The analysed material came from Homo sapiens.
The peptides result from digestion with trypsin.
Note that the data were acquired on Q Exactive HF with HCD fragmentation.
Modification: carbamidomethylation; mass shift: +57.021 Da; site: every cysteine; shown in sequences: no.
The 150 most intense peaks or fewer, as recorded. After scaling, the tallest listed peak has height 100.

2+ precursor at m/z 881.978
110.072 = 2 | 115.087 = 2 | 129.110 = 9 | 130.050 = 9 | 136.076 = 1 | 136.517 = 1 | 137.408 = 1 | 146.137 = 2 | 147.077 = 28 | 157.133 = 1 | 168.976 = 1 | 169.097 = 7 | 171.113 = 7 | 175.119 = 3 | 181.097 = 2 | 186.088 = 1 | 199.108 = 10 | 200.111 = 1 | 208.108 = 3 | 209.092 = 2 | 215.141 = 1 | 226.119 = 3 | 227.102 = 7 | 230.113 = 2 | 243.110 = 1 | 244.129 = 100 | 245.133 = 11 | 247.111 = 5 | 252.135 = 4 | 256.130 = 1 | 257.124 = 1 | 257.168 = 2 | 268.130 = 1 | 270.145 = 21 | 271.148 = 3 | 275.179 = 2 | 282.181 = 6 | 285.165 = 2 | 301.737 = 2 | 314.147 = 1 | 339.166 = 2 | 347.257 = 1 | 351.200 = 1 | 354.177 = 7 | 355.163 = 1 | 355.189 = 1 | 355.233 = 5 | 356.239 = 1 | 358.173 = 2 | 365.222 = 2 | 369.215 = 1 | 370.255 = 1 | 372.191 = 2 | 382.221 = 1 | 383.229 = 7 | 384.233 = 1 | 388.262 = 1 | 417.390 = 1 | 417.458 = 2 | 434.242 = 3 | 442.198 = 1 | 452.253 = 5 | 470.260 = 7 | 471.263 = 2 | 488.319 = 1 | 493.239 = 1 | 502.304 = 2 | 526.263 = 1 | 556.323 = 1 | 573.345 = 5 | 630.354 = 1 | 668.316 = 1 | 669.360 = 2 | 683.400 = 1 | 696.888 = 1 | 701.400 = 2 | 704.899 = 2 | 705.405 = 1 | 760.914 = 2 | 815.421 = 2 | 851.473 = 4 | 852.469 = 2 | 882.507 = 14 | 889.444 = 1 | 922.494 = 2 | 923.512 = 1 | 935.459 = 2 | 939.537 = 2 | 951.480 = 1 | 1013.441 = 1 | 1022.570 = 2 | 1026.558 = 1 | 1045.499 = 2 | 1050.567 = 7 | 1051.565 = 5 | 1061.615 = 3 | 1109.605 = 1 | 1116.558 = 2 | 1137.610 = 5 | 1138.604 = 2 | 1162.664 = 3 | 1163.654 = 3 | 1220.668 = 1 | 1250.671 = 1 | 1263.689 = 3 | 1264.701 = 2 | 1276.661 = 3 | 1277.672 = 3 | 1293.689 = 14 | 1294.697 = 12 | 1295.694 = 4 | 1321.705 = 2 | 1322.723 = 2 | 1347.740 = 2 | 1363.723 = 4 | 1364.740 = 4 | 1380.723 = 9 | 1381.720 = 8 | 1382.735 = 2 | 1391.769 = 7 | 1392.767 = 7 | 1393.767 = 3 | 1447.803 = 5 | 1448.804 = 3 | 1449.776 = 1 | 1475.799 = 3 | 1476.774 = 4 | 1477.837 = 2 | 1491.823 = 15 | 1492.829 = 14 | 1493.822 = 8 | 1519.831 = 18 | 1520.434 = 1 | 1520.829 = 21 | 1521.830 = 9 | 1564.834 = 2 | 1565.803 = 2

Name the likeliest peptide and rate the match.
TPALSPQRPLTTQQPQ (confidence 0.99)

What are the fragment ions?
130.05 [y1-17], 147.08 [y1], 169.10 [int PA], 171.11 [a2], 181.10 [b2-18], 199.11 [b2], 200.11 [b2 isotope], 215.14 [int LT], 226.12 [y2-18], 227.10 [y2-17], 230.11 [int TQ], 244.13 [y2], 245.13 [y2 isotope], 252.14 [b3-18], 257.12 [int QQ], 270.15 [b3], 271.15 [b3 isotope], 282.18 [int PAL], 285.17 [int QR], 354.18 [y3-18], 355.16 [y3-17], 355.23 [a4], 356.24 [a4 isotope], 358.17 [int TQQ], 365.22 [b4-18], 369.22 [int PALS], 372.19 [y3], 382.22 [int PQR], 383.23 [b4], 384.23 [b4 isotope], 452.25 [b5-18], 470.26 [b5], 471.26 [b5 isotope], 669.36 [int PLTTQQ], 815.42 [y7], 851.47 [b8], 852.47 [b8 isotope], 1050.57 [y9-18], 1051.57 [y9-18 isotope], 1061.62 [b10], 1162.66 [b11], 1263.69 [b12], 1264.70 [b12 isotope], 1276.66 [y11-17], 1277.67 [y11-17 isotope], 1293.69 [y11], 1294.70 [y11 isotope], 1295.69 [y11 2nd isotope], 1380.72 [y12], 1381.72 [y12 isotope], 1382.74 [y12 2nd isotope], 1391.77 [b13], 1392.77 [b13 isotope], 1393.77 [b13 2nd isotope], 1475.80 [y13-18], 1476.77 [y13-17], 1491.82 [a14], 1492.83 [a14 isotope], 1493.82 [a14 2nd isotope], 1519.83 [b14], 1520.83 [b14 isotope], 1521.83 [b14 2nd isotope], 1564.83 [y14]

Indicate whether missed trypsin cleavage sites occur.
The peptide contains none.

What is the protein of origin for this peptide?
Synapsin-2 (SYN2, Q92777), residues 421 to 436.

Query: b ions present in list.
b2, b3, b4, b5, b8, b10, b11, b12, b13 and b14.